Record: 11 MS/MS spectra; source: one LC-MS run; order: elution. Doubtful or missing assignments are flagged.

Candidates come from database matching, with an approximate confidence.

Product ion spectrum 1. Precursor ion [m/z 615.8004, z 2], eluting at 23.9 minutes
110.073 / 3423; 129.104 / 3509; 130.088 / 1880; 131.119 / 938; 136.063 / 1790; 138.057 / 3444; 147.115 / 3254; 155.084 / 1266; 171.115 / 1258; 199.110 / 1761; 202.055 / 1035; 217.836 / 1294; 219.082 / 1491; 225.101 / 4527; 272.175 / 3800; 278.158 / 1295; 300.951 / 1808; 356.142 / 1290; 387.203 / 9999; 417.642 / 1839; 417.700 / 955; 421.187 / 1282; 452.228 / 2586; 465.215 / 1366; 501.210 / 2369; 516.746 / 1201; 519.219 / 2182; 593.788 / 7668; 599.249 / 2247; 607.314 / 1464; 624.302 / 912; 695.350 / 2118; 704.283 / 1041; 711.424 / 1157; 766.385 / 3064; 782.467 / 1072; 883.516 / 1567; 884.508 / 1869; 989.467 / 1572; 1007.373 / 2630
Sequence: [+26.0157]-TAEHAASSTAMK
Estimated probability: 85%
Competing matches: none in contention
Share of listed intensity explained: 30%; Bonds covered: 7 of 11
Fragment assignments:
110.073 / 3423 "imm(H)"; 129.104 / 3509 "y1-H2O"; 130.088 / 1880 "y1-NH3"; 131.119 / 938 "?"; 136.063 / 1790 "?"; 138.057 / 3444 "?"; 147.115 / 3254 "y1"; 155.084 / 1266 "?"; 171.115 / 1258 "a2"; 199.110 / 1761 "b2"; 202.055 / 1035 "?"; 217.836 / 1294 "?"; 219.082 / 1491 "?"; 225.101 / 4527 "?"; 272.175 / 3800 "?"; 278.158 / 1295 "y2"; 300.951 / 1808 "?"; 356.142 / 1290 "?"; 387.203 / 9999 "?"; 417.642 / 1839 "?"; 417.700 / 955 "?"; 421.187 / 1282 "?"; 452.228 / 2586 "y9 2+"; 465.215 / 1366 "b4"; 501.210 / 2369 "?"; 516.746 / 1201 "y10 2+"; 519.219 / 2182 "?"; 593.788 / 7668 "?"; 599.249 / 2247 "?"; 607.314 / 1464 "?"; 624.302 / 912 "y6"; 695.350 / 2118 "y7"; 704.283 / 1041 "?"; 711.424 / 1157 "?"; 766.385 / 3064 "y8"; 782.467 / 1072 "?"; 883.516 / 1567 "?"; 884.508 / 1869 "?"; 989.467 / 1572 "?"; 1007.373 / 2630 "?"

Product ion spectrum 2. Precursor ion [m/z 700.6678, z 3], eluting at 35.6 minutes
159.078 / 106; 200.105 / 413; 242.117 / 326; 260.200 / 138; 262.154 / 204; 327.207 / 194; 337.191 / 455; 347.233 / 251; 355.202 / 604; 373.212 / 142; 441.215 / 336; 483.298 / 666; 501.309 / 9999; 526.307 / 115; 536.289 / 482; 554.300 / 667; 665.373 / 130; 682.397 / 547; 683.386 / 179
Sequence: no reliable match

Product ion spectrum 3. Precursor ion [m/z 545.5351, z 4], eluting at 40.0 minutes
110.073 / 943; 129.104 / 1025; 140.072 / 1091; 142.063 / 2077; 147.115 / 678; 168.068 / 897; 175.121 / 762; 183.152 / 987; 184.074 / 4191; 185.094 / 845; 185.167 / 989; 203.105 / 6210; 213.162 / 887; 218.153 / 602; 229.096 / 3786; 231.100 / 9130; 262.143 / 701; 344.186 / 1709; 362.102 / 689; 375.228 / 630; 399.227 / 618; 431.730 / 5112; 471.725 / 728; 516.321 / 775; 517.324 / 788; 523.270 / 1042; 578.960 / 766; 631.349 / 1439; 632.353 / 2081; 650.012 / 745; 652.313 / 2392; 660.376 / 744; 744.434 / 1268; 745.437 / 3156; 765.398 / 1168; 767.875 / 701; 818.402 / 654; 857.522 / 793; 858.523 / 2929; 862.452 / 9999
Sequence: TELVVTHEEINDHTVEGVR via the M+2 peak
Estimated probability: 90%
Competing matches: none in contention
Share of listed intensity explained: 29%; Bonds covered: 8 of 18; Taxon: Leuconostoc gelidum
Fragment assignments:
110.073 / 943 "imm(H)"; 129.104 / 1025 "?"; 140.072 / 1091 "?"; 142.063 / 2077 "?"; 147.115 / 678 "?"; 168.068 / 897 "?"; 175.121 / 762 "y1"; 183.152 / 987 "?"; 184.074 / 4191 "?"; 185.094 / 845 "?"; 185.167 / 989 "?"; 203.105 / 6210 "a2"; 213.162 / 887 "?"; 218.153 / 602 "?"; 229.096 / 3786 "?"; 231.100 / 9130 "b2"; 262.143 / 701 "?"; 344.186 / 1709 "b3"; 362.102 / 689 "?"; 375.228 / 630 "?"; 399.227 / 618 "y7 2+"; 431.730 / 5112 "?"; 471.725 / 728 "?"; 516.321 / 775 "?"; 517.324 / 788 "?"; 523.270 / 1042 "?"; 578.960 / 766 "y15 3+"; 631.349 / 1439 "?"; 632.353 / 2081 "?"; 650.012 / 745 "?"; 652.313 / 2392 "?"; 660.376 / 744 "y6"; 744.434 / 1268 "?"; 745.437 / 3156 "?"; 765.398 / 1168 "?"; 767.875 / 701 "y13 2+"; 818.402 / 654 "y14 2+"; 857.522 / 793 "?"; 858.523 / 2929 "?"; 862.452 / 9999 "?"

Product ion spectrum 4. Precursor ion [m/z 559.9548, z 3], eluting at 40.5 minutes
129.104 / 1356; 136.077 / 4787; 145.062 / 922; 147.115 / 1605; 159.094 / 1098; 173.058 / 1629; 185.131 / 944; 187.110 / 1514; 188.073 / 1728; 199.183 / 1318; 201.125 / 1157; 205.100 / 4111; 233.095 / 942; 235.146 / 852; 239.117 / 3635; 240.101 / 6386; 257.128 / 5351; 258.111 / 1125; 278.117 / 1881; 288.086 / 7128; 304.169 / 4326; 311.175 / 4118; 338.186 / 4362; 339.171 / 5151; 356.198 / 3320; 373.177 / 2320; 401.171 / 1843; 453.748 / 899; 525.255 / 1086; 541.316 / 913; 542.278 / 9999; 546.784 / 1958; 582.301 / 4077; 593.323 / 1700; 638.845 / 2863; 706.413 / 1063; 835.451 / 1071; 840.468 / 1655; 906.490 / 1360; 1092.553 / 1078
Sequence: N[+0.9840]GDIIAGEAEITHAHK via the M+1 peak
Estimated probability: 90%
Competing matches: none in contention
Share of listed intensity explained: 43%; Bonds covered: 10 of 15
Fragment assignments:
129.104 / 1356 "y1-H2O"; 136.077 / 4787 "?"; 145.062 / 922 "a2"; 147.115 / 1605 "y1"; 159.094 / 1098 "?"; 173.058 / 1629 "b2"; 185.131 / 944 "?"; 187.110 / 1514 "?"; 188.073 / 1728 "?"; 199.183 / 1318 "?"; 201.125 / 1157 "?"; 205.100 / 4111 "?"; 233.095 / 942 "?"; 235.146 / 852 "?"; 239.117 / 3635 "?"; 240.101 / 6386 "internal AGE-H2O"; 257.128 / 5351 "?"; 258.111 / 1125 "internal AGE"; 278.117 / 1881 "?"; 288.086 / 7128 "b3"; 304.169 / 4326 "?"; 311.175 / 4118 "?"; 338.186 / 4362 "y3-NH3"; 339.171 / 5151 "?"; 356.198 / 3320 "?"; 373.177 / 2320 "a4"; 401.171 / 1843 "b4"; 453.748 / 899 "y8 2+"; 525.255 / 1086 "?"; 541.316 / 913 "?"; 542.278 / 9999 "?"; 546.784 / 1958 "y10 2+"; 582.301 / 4077 "y11 2+"; 593.323 / 1700 "y5"; 638.845 / 2863 "y12 2+"; 706.413 / 1063 "y6"; 835.451 / 1071 "y7"; 840.468 / 1655 "?"; 906.490 / 1360 "y8"; 1092.553 / 1078 "y10"

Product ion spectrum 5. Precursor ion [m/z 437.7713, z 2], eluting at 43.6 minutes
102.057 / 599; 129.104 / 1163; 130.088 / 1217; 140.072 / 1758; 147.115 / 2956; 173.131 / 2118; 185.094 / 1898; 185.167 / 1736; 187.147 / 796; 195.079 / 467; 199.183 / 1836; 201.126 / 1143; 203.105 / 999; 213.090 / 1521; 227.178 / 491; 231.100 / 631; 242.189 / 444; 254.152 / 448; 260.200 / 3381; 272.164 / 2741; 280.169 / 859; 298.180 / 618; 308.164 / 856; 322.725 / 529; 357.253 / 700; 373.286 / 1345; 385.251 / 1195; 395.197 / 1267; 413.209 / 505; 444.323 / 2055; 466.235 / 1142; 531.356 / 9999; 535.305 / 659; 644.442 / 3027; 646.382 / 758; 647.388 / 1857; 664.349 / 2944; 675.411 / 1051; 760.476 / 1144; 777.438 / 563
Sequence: ETISAIIK
Estimated probability: 99%
Competing matches: none in contention
Share of listed intensity explained: 66%; Bonds covered: 6 of 7
Fragment assignments:
102.057 / 599 "a1"; 129.104 / 1163 "y1-H2O"; 130.088 / 1217 "y1-NH3"; 140.072 / 1758 "?"; 147.115 / 2956 "y1"; 173.131 / 2118 "internal IS-CO"; 185.094 / 1898 "?"; 185.167 / 1736 "?"; 187.147 / 796 "?"; 195.079 / 467 "?"; 199.183 / 1836 "internal II-CO"; 201.126 / 1143 "internal IS"; 203.105 / 999 "a2"; 213.090 / 1521 "b2-H2O"; 227.178 / 491 "internal II"; 231.100 / 631 "b2"; 242.189 / 444 "y2-H2O"; 254.152 / 448 "internal ISA-H2O"; 260.200 / 3381 "y2"; 272.164 / 2741 "internal ISA"; 280.169 / 859 "?"; 298.180 / 618 "?"; 308.164 / 856 "?"; 322.725 / 529 "y6 2+"; 357.253 / 700 "?"; 373.286 / 1345 "y3"; 385.251 / 1195 "internal ISAI"; 395.197 / 1267 "?"; 413.209 / 505 "b4-H2O"; 444.323 / 2055 "y4"; 466.235 / 1142 "?"; 531.356 / 9999 "y5"; 535.305 / 659 "?"; 644.442 / 3027 "y6"; 646.382 / 758 "?"; 647.388 / 1857 "?"; 664.349 / 2944 "?"; 675.411 / 1051 "?"; 760.476 / 1144 "?"; 777.438 / 563 "?"

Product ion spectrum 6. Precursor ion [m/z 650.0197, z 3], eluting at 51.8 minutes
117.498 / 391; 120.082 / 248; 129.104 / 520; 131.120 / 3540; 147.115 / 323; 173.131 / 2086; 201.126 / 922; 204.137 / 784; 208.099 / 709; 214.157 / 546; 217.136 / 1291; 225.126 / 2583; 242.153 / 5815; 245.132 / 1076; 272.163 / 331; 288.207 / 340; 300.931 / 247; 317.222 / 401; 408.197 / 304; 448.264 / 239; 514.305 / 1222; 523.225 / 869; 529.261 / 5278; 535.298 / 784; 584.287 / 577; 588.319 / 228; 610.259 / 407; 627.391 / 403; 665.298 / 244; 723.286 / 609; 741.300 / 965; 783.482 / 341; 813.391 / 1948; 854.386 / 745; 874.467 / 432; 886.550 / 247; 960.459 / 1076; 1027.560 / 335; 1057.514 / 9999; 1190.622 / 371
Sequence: TVAMINKYEN[+0.9840]GVIPELR
Estimated probability: 85%
Competing matches: none in contention
Share of listed intensity explained: 14%; Bonds covered: 8 of 16
Fragment assignments:
117.498 / 391 "?"; 120.082 / 248 "?"; 129.104 / 520 "?"; 131.120 / 3540 "?"; 147.115 / 323 "?"; 173.131 / 2086 "a2"; 201.126 / 922 "b2"; 204.137 / 784 "?"; 208.099 / 709 "?"; 214.157 / 546 "?"; 217.136 / 1291 "?"; 225.126 / 2583 "?"; 242.153 / 5815 "?"; 245.132 / 1076 "?"; 272.163 / 331 "b3"; 288.207 / 340 "y2"; 300.931 / 247 "?"; 317.222 / 401 "?"; 408.197 / 304 "?"; 448.264 / 239 "?"; 514.305 / 1222 "y4"; 523.225 / 869 "?"; 529.261 / 5278 "?"; 535.298 / 784 "?"; 584.287 / 577 "?"; 588.319 / 228 "?"; 610.259 / 407 "?"; 627.391 / 403 "y5"; 665.298 / 244 "?"; 723.286 / 609 "?"; 741.300 / 965 "?"; 783.482 / 341 "y7"; 813.391 / 1948 "?"; 854.386 / 745 "?"; 874.467 / 432 "y15 2+"; 886.550 / 247 "?"; 960.459 / 1076 "?"; 1027.560 / 335 "y9"; 1057.514 / 9999 "?"; 1190.622 / 371 "y10"

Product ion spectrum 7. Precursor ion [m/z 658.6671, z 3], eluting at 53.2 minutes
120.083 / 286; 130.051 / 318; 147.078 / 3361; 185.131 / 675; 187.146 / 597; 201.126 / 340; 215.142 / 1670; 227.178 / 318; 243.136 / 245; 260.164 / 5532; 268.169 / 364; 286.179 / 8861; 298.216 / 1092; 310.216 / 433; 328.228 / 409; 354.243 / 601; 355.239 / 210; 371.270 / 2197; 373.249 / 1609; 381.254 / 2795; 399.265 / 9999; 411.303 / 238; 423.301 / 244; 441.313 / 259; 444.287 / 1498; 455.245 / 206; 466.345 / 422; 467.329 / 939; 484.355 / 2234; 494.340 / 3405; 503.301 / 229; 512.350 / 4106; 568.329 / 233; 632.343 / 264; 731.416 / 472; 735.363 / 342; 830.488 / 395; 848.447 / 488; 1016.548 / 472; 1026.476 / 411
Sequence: HIGFIGGDNDVLDLDGTSK via the M+1 peak
Estimated probability: 85%
Competing matches: none in contention
Share of listed intensity explained: 3%; Bonds covered: 5 of 18; Taxon: Leuconostoc gelidum
Fragment assignments:
120.083 / 286 "imm(F)"; 130.051 / 318 "?"; 147.078 / 3361 "?"; 185.131 / 675 "?"; 187.146 / 597 "?"; 201.126 / 340 "?"; 215.142 / 1670 "?"; 227.178 / 318 "?"; 243.136 / 245 "?"; 260.164 / 5532 "?"; 268.169 / 364 "?"; 286.179 / 8861 "?"; 298.216 / 1092 "?"; 310.216 / 433 "?"; 328.228 / 409 "?"; 354.243 / 601 "?"; 355.239 / 210 "?"; 371.270 / 2197 "?"; 373.249 / 1609 "?"; 381.254 / 2795 "?"; 399.265 / 9999 "?"; 411.303 / 238 "?"; 423.301 / 244 "?"; 441.313 / 259 "?"; 444.287 / 1498 "?"; 455.245 / 206 "b4"; 466.345 / 422 "?"; 467.329 / 939 "?"; 484.355 / 2234 "?"; 494.340 / 3405 "?"; 503.301 / 229 "?"; 512.350 / 4106 "?"; 568.329 / 233 "b5"; 632.343 / 264 "?"; 731.416 / 472 "?"; 735.363 / 342 "y7"; 830.488 / 395 "?"; 848.447 / 488 "y8"; 1016.548 / 472 "?"; 1026.476 / 411 "b10"

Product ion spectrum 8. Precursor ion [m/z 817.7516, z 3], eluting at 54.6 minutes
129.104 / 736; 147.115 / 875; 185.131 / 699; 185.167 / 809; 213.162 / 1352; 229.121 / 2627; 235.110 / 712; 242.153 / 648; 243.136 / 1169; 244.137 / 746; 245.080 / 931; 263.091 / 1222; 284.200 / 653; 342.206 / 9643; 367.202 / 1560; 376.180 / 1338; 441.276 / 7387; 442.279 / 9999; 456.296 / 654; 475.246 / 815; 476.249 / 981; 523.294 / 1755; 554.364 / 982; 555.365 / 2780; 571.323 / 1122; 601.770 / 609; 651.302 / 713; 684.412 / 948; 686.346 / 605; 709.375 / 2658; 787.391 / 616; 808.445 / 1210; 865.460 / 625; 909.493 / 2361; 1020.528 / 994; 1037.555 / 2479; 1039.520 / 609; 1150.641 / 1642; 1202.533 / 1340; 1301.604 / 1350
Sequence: DKIEEATN[+0.9840]GDQVIQTVWGVGYK
Estimated probability: 90%
Competing matches: none in contention
Share of listed intensity explained: 30%; Bonds covered: 11 of 21; Taxon: Leuconostoc gelidum
Fragment assignments:
129.104 / 736 "y1-H2O"; 147.115 / 875 "y1"; 185.131 / 699 "?"; 185.167 / 809 "?"; 213.162 / 1352 "?"; 229.121 / 2627 "?"; 235.110 / 712 "?"; 242.153 / 648 "?"; 243.136 / 1169 "?"; 244.137 / 746 "?"; 245.080 / 931 "?"; 263.091 / 1222 "?"; 284.200 / 653 "?"; 342.206 / 9643 "?"; 367.202 / 1560 "y3"; 376.180 / 1338 "?"; 441.276 / 7387 "?"; 442.279 / 9999 "?"; 456.296 / 654 "?"; 475.246 / 815 "?"; 476.249 / 981 "?"; 523.294 / 1755 "y5"; 554.364 / 982 "?"; 555.365 / 2780 "?"; 571.323 / 1122 "?"; 601.770 / 609 "b11 2+"; 651.302 / 713 "b12 2+"; 684.412 / 948 "?"; 686.346 / 605 "b6"; 709.375 / 2658 "y6"; 787.391 / 616 "b7"; 808.445 / 1210 "y7"; 865.460 / 625 "?"; 909.493 / 2361 "y8"; 1020.528 / 994 "y9-NH3"; 1037.555 / 2479 "y9"; 1039.520 / 609 "?"; 1150.641 / 1642 "y10"; 1202.533 / 1340 "b11"; 1301.604 / 1350 "b12"

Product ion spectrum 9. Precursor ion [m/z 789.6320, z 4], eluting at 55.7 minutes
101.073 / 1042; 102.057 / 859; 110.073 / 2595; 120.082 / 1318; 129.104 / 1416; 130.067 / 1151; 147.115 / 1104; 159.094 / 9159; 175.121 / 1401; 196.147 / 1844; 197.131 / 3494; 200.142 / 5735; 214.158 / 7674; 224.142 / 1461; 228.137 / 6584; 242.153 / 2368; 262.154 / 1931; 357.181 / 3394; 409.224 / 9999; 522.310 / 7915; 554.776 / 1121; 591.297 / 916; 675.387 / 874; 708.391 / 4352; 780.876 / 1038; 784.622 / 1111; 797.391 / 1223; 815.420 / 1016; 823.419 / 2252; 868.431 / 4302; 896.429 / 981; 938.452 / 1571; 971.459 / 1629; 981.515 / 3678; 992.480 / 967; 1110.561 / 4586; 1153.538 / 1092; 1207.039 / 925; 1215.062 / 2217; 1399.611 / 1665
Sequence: QLPEHQVTNQELSHIMDTNDDWIFSR via the M+2 peak
Estimated probability: 50%
Competing matches: QLPEHQVTN[+0.9840]QELSHIMDTNDDWIFSR via the M+1 peak (25%); QLPEHQ[+0.9840]VTNQELSHIMDTNDDWIFSR via the M+1 peak (5%); QLPEHQVTNQ[+0.9840]ELSHIMDTNDDWIFSR via the M+1 peak (5%)
Fragment assignments (top candidate):
101.073 / 1042 "a1"; 102.057 / 859 "imm(E)"; 110.073 / 2595 "imm(H)"; 120.082 / 1318 "imm(F)"; 129.104 / 1416 "?"; 130.067 / 1151 "?"; 147.115 / 1104 "?"; 159.094 / 9159 "imm(W)"; 175.121 / 1401 "y1"; 196.147 / 1844 "?"; 197.131 / 3494 "?"; 200.142 / 5735 "internal QV-CO"; 214.158 / 7674 "a2"; 224.142 / 1461 "b2-H2O"; 228.137 / 6584 "internal QV"; 242.153 / 2368 "b2"; 262.154 / 1931 "y2"; 357.181 / 3394 "?"; 409.224 / 9999 "y3"; 522.310 / 7915 "y4"; 554.776 / 1121 "?"; 591.297 / 916 "internal PEHQV"; 675.387 / 874 "?"; 708.391 / 4352 "y5"; 780.876 / 1038 "?"; 784.622 / 1111 "parent-H2O 4+"; 797.391 / 1223 "?"; 815.420 / 1016 "b7-NH3"; 823.419 / 2252 "y6"; 868.431 / 4302 "?"; 896.429 / 981 "?"; 938.452 / 1571 "y7"; 971.459 / 1629 "y24 3+"; 981.515 / 3678 "?"; 992.480 / 967 "b17-NH3 2+"; 1110.561 / 4586 "?"; 1153.538 / 1092 "y9"; 1207.039 / 925 "?"; 1215.062 / 2217 "b21-NH3 2+"; 1399.611 / 1665 "y11"

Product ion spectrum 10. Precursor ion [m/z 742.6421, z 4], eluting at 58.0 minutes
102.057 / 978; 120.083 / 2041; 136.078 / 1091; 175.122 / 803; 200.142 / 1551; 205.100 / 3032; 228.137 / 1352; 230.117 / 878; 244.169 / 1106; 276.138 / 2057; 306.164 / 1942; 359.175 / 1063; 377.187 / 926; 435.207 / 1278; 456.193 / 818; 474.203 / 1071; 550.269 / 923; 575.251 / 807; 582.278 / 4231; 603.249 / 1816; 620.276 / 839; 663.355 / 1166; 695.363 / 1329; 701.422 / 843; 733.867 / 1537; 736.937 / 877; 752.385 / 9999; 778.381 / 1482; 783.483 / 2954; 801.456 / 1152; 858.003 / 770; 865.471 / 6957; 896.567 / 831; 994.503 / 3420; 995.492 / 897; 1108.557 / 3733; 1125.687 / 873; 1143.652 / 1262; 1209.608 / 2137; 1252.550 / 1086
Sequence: TREYLDTDEELEAYLTQLPSNIKPK via the M+1 peak
Estimated probability: 90%
Competing matches: none in contention
Share of listed intensity explained: 22%; Bonds covered: 11 of 24
Fragment assignments:
102.057 / 978 "imm(E)"; 120.083 / 2041 "?"; 136.078 / 1091 "imm(Y)"; 175.122 / 803 "?"; 200.142 / 1551 "?"; 205.100 / 3032 "?"; 228.137 / 1352 "?"; 230.117 / 878 "?"; 244.169 / 1106 "y2"; 276.138 / 2057 "?"; 306.164 / 1942 "?"; 359.175 / 1063 "?"; 377.187 / 926 "?"; 435.207 / 1278 "?"; 456.193 / 818 "?"; 474.203 / 1071 "?"; 550.269 / 923 "b4"; 575.251 / 807 "?"; 582.278 / 4231 "?"; 603.249 / 1816 "?"; 620.276 / 839 "?"; 663.355 / 1166 "b5"; 695.363 / 1329 "?"; 701.422 / 843 "y12 2+"; 733.867 / 1537 "?"; 736.937 / 877 "y13 2+"; 752.385 / 9999 "?"; 778.381 / 1482 "b6"; 783.483 / 2954 "y7"; 801.456 / 1152 "y14 2+"; 858.003 / 770 "y15 2+"; 865.471 / 6957 "?"; 896.567 / 831 "y8"; 994.503 / 3420 "?"; 995.492 / 897 "?"; 1108.557 / 3733 "?"; 1125.687 / 873 "y10"; 1143.652 / 1262 "?"; 1209.608 / 2137 "?"; 1252.550 / 1086 "b10"

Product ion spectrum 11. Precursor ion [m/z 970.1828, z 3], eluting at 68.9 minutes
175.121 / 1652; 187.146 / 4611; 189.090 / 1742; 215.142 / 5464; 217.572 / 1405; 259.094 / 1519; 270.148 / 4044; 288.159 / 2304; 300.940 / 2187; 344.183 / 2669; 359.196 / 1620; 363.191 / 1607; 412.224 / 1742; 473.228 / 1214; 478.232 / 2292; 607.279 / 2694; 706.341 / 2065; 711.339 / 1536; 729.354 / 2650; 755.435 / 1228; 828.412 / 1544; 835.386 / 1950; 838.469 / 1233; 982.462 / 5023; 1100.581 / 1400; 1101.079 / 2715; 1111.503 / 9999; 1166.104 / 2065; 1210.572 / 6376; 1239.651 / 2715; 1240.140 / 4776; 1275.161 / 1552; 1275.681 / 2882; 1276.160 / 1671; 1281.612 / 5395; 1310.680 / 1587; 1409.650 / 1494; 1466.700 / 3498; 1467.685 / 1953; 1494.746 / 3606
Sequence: TSVAAFMTQIILHPESYIGDSVAISEK via the M+1 peak
Estimated probability: 90%
Competing matches: none in contention
Share of listed intensity explained: 26%; Bonds covered: 8 of 26; Taxon: Leuconostoc gelidum
Fragment assignments:
175.121 / 1652 "?"; 187.146 / 4611 "?"; 189.090 / 1742 "b2"; 215.142 / 5464 "?"; 217.572 / 1405 "?"; 259.094 / 1519 "?"; 270.148 / 4044 "b3-H2O"; 288.159 / 2304 "b3"; 300.940 / 2187 "?"; 344.183 / 2669 "?"; 359.196 / 1620 "b4"; 363.191 / 1607 "y3"; 412.224 / 1742 "b5-H2O"; 473.228 / 1214 "?"; 478.232 / 2292 "?"; 607.279 / 2694 "?"; 706.341 / 2065 "?"; 711.339 / 1536 "?"; 729.354 / 2650 "?"; 755.435 / 1228 "?"; 828.412 / 1544 "?"; 835.386 / 1950 "?"; 838.469 / 1233 "?"; 982.462 / 5023 "?"; 1100.581 / 1400 "y20 2+"; 1101.079 / 2715 "y20 2+ isotope"; 1111.503 / 9999 "?"; 1166.104 / 2065 "y21 2+"; 1210.572 / 6376 "?"; 1239.651 / 2715 "y22 2+"; 1240.140 / 4776 "?"; 1275.161 / 1552 "y23 2+"; 1275.681 / 2882 "?"; 1276.160 / 1671 "?"; 1281.612 / 5395 "?"; 1310.680 / 1587 "y24 2+"; 1409.650 / 1494 "?"; 1466.700 / 3498 "?"; 1467.685 / 1953 "?"; 1494.746 / 3606 "y14"

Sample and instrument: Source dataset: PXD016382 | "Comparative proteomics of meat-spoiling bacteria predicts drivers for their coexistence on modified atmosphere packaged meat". Conditions of this sample: material: bacterial cells; medium: meat simulation medium; time: exponential growth phase. Cleavage enzyme: trypsin. Mass spectrometer: Q Exactive HF-X. Fragmentation method: HCD.